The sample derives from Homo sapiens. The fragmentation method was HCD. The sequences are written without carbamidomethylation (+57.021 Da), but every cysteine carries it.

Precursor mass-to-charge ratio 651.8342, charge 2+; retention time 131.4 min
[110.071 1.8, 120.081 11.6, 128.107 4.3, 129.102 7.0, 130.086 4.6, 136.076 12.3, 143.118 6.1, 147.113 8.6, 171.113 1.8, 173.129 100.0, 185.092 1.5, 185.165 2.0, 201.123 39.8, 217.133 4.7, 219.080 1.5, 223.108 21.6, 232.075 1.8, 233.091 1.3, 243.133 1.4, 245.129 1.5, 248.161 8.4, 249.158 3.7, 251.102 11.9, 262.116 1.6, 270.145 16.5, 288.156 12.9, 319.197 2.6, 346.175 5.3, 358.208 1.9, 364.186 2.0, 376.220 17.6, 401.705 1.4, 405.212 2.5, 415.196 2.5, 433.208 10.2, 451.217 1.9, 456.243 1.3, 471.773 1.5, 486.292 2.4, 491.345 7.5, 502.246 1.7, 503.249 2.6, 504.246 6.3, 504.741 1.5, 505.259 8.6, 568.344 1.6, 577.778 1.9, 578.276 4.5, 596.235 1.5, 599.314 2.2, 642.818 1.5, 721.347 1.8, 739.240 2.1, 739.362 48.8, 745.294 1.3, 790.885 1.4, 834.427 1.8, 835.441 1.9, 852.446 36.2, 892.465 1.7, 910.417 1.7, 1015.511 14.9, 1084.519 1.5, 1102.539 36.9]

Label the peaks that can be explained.
* 147.11 = y1 +K
* 248.16 = y2 +T
* 319.20 = y3 +A
* 376.22 = y4 +G
* 505.26 = y5 +E
* 739.36 = y7 +SF
* 852.45 = y8 +L
* 1015.51 = y9 +Y
* 1102.54 = y10 +S
* 201.12 = b2 +SL
* 288.16 = b3 +S
* 451.22 = b4 +Y
* 129.10 = y1-H2O
* 130.09 = y1-NH3
* 358.21 = y4-H2O
* 721.35 = y7-H2O
* 599.31 = y11-H2O^2+
* 270.15 = b3-H2O
* 433.21 = b4-H2O
* 173.13 = a2
* 223.11 = int. SY-CO
* 233.09 = int. SY-H2O
* 251.10 = int. SY
* 346.18 = int. LSY-H2O
* 364.19 = int. LSY
* 120.08 = imm(F)
* 136.08 = imm(Y)

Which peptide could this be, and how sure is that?
1) SLSYLSFEGATK: 99%

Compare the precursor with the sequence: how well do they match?
m/z calculated: 651.8324. Resulting error: +2.7 ppm.

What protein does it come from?
Exosome complex component RRP40 (EXOSC3, Q9NQT5), residues 140 to 151.